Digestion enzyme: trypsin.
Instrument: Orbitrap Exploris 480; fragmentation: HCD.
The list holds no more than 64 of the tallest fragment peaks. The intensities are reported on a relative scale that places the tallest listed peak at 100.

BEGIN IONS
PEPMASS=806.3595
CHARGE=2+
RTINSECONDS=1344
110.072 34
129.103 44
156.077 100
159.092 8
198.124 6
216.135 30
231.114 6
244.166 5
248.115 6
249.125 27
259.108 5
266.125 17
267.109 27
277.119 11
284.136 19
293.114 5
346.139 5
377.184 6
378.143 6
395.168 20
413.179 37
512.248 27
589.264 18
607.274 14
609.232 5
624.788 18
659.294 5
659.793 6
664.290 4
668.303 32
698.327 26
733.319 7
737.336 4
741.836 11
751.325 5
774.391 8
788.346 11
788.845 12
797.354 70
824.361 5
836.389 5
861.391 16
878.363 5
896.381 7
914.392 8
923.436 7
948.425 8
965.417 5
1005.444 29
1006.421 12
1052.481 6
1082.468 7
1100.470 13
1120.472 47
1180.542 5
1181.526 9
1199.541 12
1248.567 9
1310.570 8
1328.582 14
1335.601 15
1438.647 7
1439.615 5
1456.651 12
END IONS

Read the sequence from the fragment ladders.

The precursor at m/z 806.3595 with charge 2+ has a neutral mass of 1610.704 Da.

From a start of water plus a proton (19.018), the y ions read from the C-terminal end:
y1 156.077: +137.059 = H
y2 284.136: +128.059 = Q
y3 413.179: +129.043 = E
y4 512.248: +99.069 = V
y5 698.327: +186.079 = W
y6 861.391: +163.064 = Y
y7 948.425: +87.034 = S
y8 1005.444: +57.019 = G
y9 1120.472: +115.028 = D
y10 1248.567: +128.095 = K
y11 1335.601: +87.034 = S
The gap from the last y ion to the whole peptide (MH+) is 276.11, which corresponds to a gap that could be E + F

b fragments, read from the N-terminus, starting with one proton (1.007):
b2 277.119: +276.112 = a gap that could be E + F
b? 607.274: +330.155 = an open gap
b? 664.290: +57.016 = G
b? 751.325: +87.035 = S
b? 914.392: +163.067 = Y
b? 1100.470: +186.078 = W
b? 1199.541: +99.071 = V
b? 1328.582: +129.041 = E
b? 1456.651: +128.069 = Q
Delta mass, final b ion to full peptide (MH+ minus water): 137.05 = H

So far the sequence reads [gap 276.112]SKDGSYWVEQH, with masses in place of the unread parts.

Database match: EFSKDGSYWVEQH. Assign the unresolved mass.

276.112: EF, 276.111 by calculation
Peptide mass: 1610.700 Da (calculated).

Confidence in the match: very high
Fragment assignments: imm H at 110.072, y1 at 156.077, imm W at 159.092, internal-SK-H2O at 198.124, internal-SK at 216.135, a2 at 249.125, b2-H2O at 259.108, y2-H2O at 266.125, y2-NH3 at 267.109, b2 at 277.119, y2 at 284.136, b3-H2O at 346.139, y3-H2O at 395.168, y3 at 413.179, y4 at 512.248, b5-H2O at 589.264, b5 at 607.274, y10 2+ at 624.788, y11-H2O 2+ at 659.294, y11-NH3 2+ at 659.793, b6 at 664.290, y11 2+ at 668.303, y5 at 698.327, b7-H2O at 733.319, y12 2+ at 741.836, b7 at 751.325, p-H2O 2+ at 797.354, y6 at 861.391, b8-H2O at 896.381, b8 at 914.392, y7 at 948.425, y8 at 1005.444, b9-H2O at 1082.468, b9 at 1100.470, y9 at 1120.472, b10-H2O at 1181.526, b10 at 1199.541, y10 at 1248.567, b11-H2O at 1310.570, b11 at 1328.582, y11 at 1335.601, b12-NH3 at 1439.615, b12 at 1456.651